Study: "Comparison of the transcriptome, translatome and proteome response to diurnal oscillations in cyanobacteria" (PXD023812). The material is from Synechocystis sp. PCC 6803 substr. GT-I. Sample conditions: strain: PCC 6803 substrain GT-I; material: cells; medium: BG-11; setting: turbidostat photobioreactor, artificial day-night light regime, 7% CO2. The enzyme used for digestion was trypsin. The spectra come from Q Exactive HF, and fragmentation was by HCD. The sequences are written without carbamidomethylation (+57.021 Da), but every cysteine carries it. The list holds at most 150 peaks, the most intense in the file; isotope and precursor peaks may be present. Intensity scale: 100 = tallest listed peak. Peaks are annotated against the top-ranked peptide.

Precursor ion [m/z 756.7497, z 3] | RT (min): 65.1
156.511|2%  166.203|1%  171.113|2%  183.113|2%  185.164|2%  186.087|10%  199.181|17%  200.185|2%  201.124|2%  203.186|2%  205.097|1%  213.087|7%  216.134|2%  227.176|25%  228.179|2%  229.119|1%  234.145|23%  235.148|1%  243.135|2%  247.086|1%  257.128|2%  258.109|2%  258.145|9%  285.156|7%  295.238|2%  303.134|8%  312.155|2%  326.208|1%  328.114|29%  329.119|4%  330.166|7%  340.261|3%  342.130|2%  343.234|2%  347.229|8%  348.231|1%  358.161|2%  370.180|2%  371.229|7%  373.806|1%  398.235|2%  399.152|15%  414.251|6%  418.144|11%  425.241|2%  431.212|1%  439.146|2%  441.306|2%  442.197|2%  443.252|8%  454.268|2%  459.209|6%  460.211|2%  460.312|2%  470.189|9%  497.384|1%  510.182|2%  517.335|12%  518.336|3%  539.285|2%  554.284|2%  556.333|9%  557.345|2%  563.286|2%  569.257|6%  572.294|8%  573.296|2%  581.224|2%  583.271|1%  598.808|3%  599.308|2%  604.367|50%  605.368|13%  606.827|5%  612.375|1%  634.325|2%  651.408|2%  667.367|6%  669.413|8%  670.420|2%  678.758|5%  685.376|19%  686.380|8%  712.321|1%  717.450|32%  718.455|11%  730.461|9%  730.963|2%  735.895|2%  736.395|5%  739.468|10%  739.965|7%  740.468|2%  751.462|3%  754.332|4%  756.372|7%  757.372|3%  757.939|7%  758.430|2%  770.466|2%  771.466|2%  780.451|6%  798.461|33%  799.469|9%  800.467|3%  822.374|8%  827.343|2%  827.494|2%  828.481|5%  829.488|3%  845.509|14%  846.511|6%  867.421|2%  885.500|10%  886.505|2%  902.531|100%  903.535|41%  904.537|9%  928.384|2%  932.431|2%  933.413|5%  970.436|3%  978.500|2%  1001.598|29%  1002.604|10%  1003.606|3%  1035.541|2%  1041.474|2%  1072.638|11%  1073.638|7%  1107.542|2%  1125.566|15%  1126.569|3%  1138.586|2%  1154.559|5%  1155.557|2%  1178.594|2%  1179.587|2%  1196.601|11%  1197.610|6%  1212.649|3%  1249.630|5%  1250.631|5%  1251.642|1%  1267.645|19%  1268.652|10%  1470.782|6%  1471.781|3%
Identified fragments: 902.53 -> y9, 604.37 -> y6, 903.54 -> y9 iso1, 798.46 -> b7, 717.45 -> y7, 328.11 -> int(PDD), 1001.60 -> y10, 227.18 -> b2, 234.15 -> y2, 1267.65 -> b12, 199.18 -> a2, 399.15 -> int(PDDA), 1125.57 -> b10, 845.51 -> y8, 605.37 -> y6 iso1, 517.34 -> y5, 1072.64 -> y11, 718.46 -> y7 iso1, 1196.60 -> b11, 885.50 -> y9-NH3, 1002.60 -> y10 iso1, 186.09 -> int(GQ), 1268.65 -> b12 iso1, 904.54 -> y9 iso2, 799.47 -> b7 iso1, 556.33 -> b5, 470.19 -> int(PDDAA), 258.15 -> int(ISG), 347.23 -> y3, 443.25 -> y9-NH3 2+, 669.41 -> b6, 285.16 -> int(VGQ), 330.17 -> int(LTD), 213.09 -> int(PD), 371.23 -> int(ISGL), 1073.64 -> y11 iso1, 569.26 -> int(PDDAAV), 780.45 -> b7-H2O, 459.21 -> int(TDLE), 1197.61 -> b11 iso1, 846.51 -> y8 iso1, 1470.78 -> y15, 414.25 -> y8-H2O 2+, 1249.63 -> b12-H2O, 828.48 -> y8-NH3, 1250.63 -> b12-H2O iso1, 329.12 -> int(PDD) iso1, 340.26 -> b3, 1471.78 -> y15 iso1, 829.49 -> y8-NH3 iso1, 1126.57 -> b10 iso1, 800.47 -> b7 iso2, 1003.61 -> y10 iso2, 518.34 -> y5 iso1, 171.11 -> int(AV), 735.90 -> y15 2+, 886.51 -> y9-NH3 iso1, 243.14 -> int(LE), 651.41 -> b6-H2O, 770.47 -> a7, 460.31 -> y4, 312.16 -> int(LTD-H2O), 201.12 -> int(IS), 827.49 -> y8-H2O, 1178.59 -> b11-H2O, 460.21 -> int(TDLE) iso1, 342.13 -> int(EPD), 358.16 -> int(DLE), 441.31 -> b4, 670.42 -> b6 iso1, 216.13 -> y2-H2O, 228.18 -> b2 iso1, 258.11 -> int(DAA), 200.19 -> a2 iso1, 771.47 -> a7 iso1, 183.11 -> int(IS-H2O), 1179.59 -> b11-H2O iso1, 1251.64 -> b12-H2O iso2, 235.15 -> y2 iso1, 348.23 -> y3 iso1, 229.12 -> int(DL)
Candidate peptides:
1. ILLTDLEPDDAAVGQISGLISK | 0.99
Modifications: none | Chemical formula: C100H170N24O35 | Precursor mass error: +0.5 ppm | Bond coverage: 17 of 21 | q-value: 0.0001 | Species: Synechocystis sp. | Order not shown by the fragments: P8-D10, S21-K22